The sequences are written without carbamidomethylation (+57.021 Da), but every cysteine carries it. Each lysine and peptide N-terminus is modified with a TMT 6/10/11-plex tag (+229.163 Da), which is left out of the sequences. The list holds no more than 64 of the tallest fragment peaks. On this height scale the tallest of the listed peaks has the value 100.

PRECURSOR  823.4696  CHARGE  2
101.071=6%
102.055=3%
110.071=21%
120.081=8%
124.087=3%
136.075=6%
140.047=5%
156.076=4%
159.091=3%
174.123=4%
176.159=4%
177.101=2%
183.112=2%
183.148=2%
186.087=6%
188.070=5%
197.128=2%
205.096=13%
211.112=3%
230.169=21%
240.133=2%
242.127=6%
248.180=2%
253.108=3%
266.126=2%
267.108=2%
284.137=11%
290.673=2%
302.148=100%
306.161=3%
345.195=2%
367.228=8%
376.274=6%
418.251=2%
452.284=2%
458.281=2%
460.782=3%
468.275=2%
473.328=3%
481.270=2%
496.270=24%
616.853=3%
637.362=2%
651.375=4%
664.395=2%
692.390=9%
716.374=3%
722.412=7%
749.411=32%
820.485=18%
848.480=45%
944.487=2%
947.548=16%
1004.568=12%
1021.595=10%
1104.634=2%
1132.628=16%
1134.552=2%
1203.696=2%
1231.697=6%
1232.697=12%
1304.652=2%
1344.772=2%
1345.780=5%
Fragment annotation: y1 (205.096); y2 (302.148); b1 (367.228); b2 (496.270); b4 (692.390); b5 (749.411); b6 (848.480); b7 (947.548); b8 (1004.568); b9 (1132.628); b10 (1231.697); b11 (1344.772); y2-H2O (284.137); a2 (468.275); a4 (664.395); a6 (820.485); a9 (1104.634); a10 (1203.696); int. GQ (186.087); int. PV (197.128); int. PVGVV (452.284); imm(Q) (101.071); imm(E) (102.055); imm(H) (110.071); imm(W) (159.091); whole tag (230.169)
Likeliest peptide: HEPVGVVGQVIPW (almost certain, 99%)
Modifications: only the fixed ones | Precursor error: +3.4 ppm | Organism: Nematostella vectensis | Measured neutral mass: 1644.925 Da | Residues whose order the peaks leave open: P3-V4

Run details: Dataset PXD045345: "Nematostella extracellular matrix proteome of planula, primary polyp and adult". organism=Nematostella vectensis. Experimental condition: material: decellularized mesoglea (extracellular matrix). Digestion: trypsin. The instrument used was Q Exactive.